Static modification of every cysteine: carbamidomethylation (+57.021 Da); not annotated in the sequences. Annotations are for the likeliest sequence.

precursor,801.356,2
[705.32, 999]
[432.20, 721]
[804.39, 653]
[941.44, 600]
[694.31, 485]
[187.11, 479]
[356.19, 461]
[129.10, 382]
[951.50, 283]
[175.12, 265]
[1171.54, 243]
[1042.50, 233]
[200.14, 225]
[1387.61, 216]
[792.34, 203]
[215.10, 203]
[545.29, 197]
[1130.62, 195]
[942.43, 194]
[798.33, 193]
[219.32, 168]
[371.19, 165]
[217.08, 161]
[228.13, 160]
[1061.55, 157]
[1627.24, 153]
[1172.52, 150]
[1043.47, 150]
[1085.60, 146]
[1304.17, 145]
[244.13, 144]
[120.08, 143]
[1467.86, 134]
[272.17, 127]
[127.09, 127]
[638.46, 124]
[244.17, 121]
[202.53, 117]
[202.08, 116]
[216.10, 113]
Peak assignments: 175.12 (y(1) +R), 432.20 (y(3) +PC), 545.29 (y(4) +L), 705.32 (y(5) +C), 804.39 (y(6) +V), 941.44 (y(7) +H), 1042.50 (y(8) +T), 1171.54 (y(9) +E), 1387.61 (y(11) +SE), 694.31 (y(11)++), 215.10 (b(2) +DV), 798.33 (b(7)), 187.11 (a(2)), 792.34 (p-H2O++), 217.08 (SE internal)
Proposed peptide: DVSEETHVCLPCR (confidence 0.99)
Modifications: only the fixed ones
Theoretical neutral mass: 1600.6974 Da
Protein: Metabotropic glycine receptor (Gpr158, Q8C419)
Protein positions: 384-396
Protein's organism: Mus musculus
Neutral mass: 1600.697 Da
Order taken from the database: D1-V2, S3-E4, P11-C12

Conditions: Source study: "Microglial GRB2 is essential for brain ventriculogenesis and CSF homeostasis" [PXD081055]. Organism(s): Mus musculus. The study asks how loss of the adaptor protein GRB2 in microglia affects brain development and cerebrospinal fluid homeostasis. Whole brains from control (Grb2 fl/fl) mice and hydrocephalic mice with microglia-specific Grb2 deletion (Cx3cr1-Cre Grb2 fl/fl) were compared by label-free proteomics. Whole brain lysed in RIPA, reduced, alkylated, chloroform/methanol precipitated, LysC/trypsin digested, C18 desalted; nanoLC (nanoACQUITY C18, 180 min gradient) on Q Exactive Plus, data-dependent top-20 HCD, label-free quantification. Sample details: material: whole brain; genotype: wild type (Grb2 fl/fl control). Digestion of the proteins employed trypsin. Mass spectrometer Q Exactive Plus, fragmentation HCD.